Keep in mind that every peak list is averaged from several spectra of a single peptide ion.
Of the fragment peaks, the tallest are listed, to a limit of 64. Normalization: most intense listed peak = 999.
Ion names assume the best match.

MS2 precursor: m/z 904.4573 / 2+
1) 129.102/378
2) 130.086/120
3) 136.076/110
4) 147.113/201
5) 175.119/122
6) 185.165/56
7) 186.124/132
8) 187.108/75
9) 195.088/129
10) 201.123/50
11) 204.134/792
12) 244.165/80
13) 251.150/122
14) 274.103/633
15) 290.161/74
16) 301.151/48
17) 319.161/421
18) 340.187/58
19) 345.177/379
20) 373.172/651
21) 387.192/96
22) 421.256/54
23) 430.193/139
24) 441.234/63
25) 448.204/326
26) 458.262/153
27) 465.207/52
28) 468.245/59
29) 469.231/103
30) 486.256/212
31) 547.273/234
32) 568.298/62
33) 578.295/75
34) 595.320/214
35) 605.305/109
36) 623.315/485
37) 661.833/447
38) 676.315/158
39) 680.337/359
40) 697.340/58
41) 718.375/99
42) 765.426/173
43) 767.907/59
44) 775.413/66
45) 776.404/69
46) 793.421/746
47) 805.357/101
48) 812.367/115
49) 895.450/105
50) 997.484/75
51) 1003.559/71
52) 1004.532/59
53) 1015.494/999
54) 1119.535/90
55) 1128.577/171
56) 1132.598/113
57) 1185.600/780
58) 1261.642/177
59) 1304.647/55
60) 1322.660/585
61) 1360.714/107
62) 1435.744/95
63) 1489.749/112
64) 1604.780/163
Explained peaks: 147.113 is y1; 204.134 is y2; 319.161 is y3; 448.204 is y4; 547.273 is y5; 676.315 is y6; 805.357 is y7; 1015.494 is y9; 1128.577 is y10; 1185.600 is y11; 1322.660 is y12; 661.833 is y12(2+); 1435.744 is y13; 718.375 is y13(2+); 767.907 is y14(2+); 274.103 is b3; 373.172 is b4; 486.256 is b5; 623.315 is b6; 680.337 is b7; 793.421 is b8; 1003.559 is b10; 1132.598 is b11; 1261.642 is b12; 1360.714 is b13; 1489.749 is b14; 1604.780 is b15; 129.102 is y1-18; 130.086 is y1-17; 186.124 is y2-18; 187.108 is y2-17; 301.151 is y3-18; 430.193 is y4-18; 997.484 is y9-18; 1304.647 is y12-18; 468.245 is b5-18; 605.305 is b6-18; 775.413 is b8-18; 345.177 is a4; 458.262 is a5; 595.320 is a6; 765.426 is a8; 895.450 is parent-18(2+); 195.088 is int HG; 251.150 is int IH; 340.187 is int PLE; 421.256 is int IHGL; 469.231 is int PLEE; 568.298 is int PLEEV; 697.340 is int PLEEVE
Candidate peptides:
- TGDVIHGLPLEEVEDGK [0.99]
Formula: C78H126N20O29
Theoretical neutral mass: 1806.9000 Da
Order not fixed by the main ion series: T1-D3, P9-L10

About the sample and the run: The sample comes from Escherichia coli. Precursors were fragmented using HCD.